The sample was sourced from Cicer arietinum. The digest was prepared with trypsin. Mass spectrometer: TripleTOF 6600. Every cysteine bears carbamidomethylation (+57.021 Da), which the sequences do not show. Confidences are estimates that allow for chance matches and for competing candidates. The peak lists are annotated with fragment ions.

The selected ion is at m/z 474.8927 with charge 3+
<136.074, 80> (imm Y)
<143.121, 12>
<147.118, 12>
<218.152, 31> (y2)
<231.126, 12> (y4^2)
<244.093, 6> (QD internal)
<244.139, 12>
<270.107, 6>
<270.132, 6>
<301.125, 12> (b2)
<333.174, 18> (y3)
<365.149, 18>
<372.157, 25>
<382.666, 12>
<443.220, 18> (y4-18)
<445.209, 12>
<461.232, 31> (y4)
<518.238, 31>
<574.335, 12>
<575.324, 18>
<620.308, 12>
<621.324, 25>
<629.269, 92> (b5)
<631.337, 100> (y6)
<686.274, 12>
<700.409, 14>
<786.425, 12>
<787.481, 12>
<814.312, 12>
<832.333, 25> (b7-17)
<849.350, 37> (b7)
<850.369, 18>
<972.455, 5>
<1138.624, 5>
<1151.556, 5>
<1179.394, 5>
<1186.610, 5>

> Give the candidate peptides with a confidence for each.
YHAEQYGLQDAK (0.99)

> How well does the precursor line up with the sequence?
The mass error is -0.9 ppm, as the calculated m/z is 474.8931.

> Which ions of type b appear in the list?
b2, b5 and b7.

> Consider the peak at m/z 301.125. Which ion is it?
The ion observed at m/z 301.125 is b2. It represents the first 2 residues (YH), charge 1+.